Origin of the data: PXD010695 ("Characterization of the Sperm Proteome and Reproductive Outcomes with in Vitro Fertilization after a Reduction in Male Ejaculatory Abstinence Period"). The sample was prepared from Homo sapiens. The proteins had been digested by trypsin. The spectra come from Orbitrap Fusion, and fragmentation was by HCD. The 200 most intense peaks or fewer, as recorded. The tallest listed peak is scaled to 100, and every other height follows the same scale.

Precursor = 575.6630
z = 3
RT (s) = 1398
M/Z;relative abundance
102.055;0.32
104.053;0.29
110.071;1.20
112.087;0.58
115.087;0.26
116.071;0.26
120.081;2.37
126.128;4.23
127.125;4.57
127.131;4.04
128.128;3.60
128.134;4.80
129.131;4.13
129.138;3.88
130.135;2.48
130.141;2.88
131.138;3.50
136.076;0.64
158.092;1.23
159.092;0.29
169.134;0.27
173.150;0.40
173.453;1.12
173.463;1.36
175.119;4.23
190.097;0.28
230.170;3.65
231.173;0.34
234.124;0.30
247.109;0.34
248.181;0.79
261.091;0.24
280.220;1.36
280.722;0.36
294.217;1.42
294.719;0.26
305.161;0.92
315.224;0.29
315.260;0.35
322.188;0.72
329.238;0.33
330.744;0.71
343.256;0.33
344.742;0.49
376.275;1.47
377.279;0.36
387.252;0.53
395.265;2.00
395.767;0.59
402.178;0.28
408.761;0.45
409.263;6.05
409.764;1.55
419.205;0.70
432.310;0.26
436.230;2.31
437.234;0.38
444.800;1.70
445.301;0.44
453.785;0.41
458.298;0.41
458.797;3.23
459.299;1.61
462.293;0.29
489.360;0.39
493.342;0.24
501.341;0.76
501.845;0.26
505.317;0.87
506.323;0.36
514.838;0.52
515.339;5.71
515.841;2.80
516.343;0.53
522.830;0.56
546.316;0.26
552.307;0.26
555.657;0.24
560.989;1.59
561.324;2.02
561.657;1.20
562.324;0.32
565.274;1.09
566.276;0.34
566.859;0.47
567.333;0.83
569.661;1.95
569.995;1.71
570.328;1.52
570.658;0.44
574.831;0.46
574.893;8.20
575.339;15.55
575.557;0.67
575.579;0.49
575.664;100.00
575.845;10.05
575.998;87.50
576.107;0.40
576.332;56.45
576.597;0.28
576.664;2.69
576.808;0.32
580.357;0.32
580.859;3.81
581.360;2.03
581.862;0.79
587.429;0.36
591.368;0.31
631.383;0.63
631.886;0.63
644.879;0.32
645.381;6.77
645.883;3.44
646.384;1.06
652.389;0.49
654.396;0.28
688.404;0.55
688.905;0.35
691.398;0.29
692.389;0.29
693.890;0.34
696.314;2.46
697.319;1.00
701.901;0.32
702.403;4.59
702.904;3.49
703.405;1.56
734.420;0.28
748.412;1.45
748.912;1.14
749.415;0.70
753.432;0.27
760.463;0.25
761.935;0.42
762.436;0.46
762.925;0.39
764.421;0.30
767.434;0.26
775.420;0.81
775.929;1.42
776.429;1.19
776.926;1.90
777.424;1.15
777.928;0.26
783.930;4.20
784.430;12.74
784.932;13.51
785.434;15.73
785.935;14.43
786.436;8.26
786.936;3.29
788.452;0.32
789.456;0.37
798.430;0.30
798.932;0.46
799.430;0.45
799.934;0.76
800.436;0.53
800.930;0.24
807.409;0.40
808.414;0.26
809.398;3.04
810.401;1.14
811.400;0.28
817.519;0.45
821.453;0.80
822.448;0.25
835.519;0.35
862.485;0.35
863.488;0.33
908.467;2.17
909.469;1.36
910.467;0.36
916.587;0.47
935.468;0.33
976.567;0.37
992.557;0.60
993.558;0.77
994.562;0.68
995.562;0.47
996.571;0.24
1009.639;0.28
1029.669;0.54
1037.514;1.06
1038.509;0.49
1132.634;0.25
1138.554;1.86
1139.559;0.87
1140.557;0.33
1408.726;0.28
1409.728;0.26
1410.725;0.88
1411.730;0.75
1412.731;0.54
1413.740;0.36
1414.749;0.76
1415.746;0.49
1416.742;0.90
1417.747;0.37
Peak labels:
175.119 → y1 +R
322.188 → y2 +F
436.230 → y3 +N
565.274 → y4 +E
696.314 → y5 +M
809.398 → y6 +L
908.467 → y7 +V
1037.514 → y8 +E
1138.554 → y9 +T
587.429 → b1 +(tmt)-K(tmt)
294.217 → b1(2+)
344.742 → b2(2+) +T
817.519 → b3 +E
409.263 → b3(2+)
916.587 → b4 +V
458.797 → b4(2+)
1029.669 → b5 +L
515.339 → b5(2+)
580.859 → b6(2+) +M
645.381 → b7(2+) +E
702.403 → b8(2+) +N
775.929 → b9(2+) +F
158.092 → y1-NH3
305.161 → y2-NH3
419.205 → y3-NH3
693.890 → b8-NH3(2+)
569.661 → p-H2O(3+)
575.664 → p(3+)
102.055 → imm. E
104.053 → imm. M
112.087 → imm. R-NH3
120.081 → imm. F
230.170 → cleaved tag
126.128 → reporter ion
127.125 → reporter ion
127.131 → reporter ion
128.128 → reporter ion
128.134 → reporter ion
129.131 → reporter ion
129.138 → reporter ion
130.135 → reporter ion
130.141 → reporter ion
131.138 → reporter ion
231.173 → cleaved tag isotope
294.719 → b1(2+) isotope
409.764 → b3(2+) isotope
437.234 → y3 isotope
459.299 → b4(2+) isotope
515.841 → b5(2+) isotope
516.343 → b5(2+) 2nd isotope
566.276 → y4 isotope
569.995 → p-H2O(3+) isotope
570.328 → p-H2O(3+) 2nd isotope
570.658 → p-H2O(3+) 3rd isotope
575.998 → p(3+) isotope
576.332 → p(3+) 2nd isotope
576.664 → p(3+) 3rd isotope
581.360 → b6(2+) isotope
581.862 → b6(2+) 2nd isotope
645.883 → b7(2+) isotope
646.384 → b7(2+) 2nd isotope
697.319 → y5 isotope
702.904 → b8(2+) isotope
703.405 → b8(2+) 2nd isotope
776.429 → b9(2+) isotope
776.926 → b9(2+) 2nd isotope
777.424 → b9(2+) 3rd isotope
810.401 → y6 isotope
811.400 → y6 2nd isotope
909.469 → y7 isotope
910.467 → y7 2nd isotope
1038.509 → y8 isotope
1139.559 → y9 isotope
1140.557 → y9 2nd isotope
First choice: (tmt)-K(tmt)TEVLMENFR [near certain, 99%]
Mods: a TMT 6/10/11-plex tag on the N-terminus and a TMT 6/10/11-plex tag on K1
Formula: C71[13C]8H131N17[15N]2O21S
Precursor error: -1.4 ppm
Share of listed intensity explained: 70%
Backbone bonds with an ion: 9 of 9
Organism: Homo sapiens